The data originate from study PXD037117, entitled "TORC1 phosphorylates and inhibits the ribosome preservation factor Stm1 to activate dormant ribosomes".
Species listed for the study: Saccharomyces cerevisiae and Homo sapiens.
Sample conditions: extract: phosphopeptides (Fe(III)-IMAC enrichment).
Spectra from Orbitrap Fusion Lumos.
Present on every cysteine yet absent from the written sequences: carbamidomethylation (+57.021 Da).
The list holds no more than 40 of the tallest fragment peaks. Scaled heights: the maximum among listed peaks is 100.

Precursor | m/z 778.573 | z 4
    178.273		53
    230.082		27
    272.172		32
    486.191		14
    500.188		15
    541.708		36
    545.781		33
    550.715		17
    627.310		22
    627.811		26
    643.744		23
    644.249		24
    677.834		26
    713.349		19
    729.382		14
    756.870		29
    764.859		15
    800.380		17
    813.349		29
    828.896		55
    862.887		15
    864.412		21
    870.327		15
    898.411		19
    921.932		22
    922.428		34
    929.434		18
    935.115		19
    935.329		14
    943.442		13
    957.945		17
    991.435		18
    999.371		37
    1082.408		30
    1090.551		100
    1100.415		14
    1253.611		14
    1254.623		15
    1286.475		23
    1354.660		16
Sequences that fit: unassigned
Measured neutral mass: 3110.263 Da